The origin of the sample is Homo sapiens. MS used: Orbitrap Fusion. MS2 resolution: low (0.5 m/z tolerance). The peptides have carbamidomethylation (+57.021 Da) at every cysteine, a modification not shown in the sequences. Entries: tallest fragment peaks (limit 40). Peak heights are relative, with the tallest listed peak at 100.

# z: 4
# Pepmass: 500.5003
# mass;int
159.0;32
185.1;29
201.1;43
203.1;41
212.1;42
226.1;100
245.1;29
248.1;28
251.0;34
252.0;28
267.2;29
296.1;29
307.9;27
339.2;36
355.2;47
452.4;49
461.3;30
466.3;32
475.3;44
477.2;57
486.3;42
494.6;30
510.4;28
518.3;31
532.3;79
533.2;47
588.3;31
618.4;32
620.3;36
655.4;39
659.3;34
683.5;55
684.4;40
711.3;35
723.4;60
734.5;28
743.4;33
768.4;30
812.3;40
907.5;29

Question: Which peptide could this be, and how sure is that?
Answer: R[Label:13C(6)15N(4)]FYPHTHNMDGFFIAK[Label:13C(6)15N(2)]
Confidence in the match: 0.99

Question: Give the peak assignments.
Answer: 226.1 [y2], 296.1 [b2-H2O], 339.2 [y3], 475.3 [b7++], 477.2 [b3], 486.3 [y4], 532.3 [b8++], 655.4 [b10++], 711.3 [b5], 812.3 [b6]

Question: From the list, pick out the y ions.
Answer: y2, y3 and y4.

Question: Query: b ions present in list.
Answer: b3, b5, b6, b7, b8 and b10.

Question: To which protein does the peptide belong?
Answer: 28S rRNA (cytosine(4447)-C(5))-methyltransferase (NOP2, P46087), residues 568 to 583.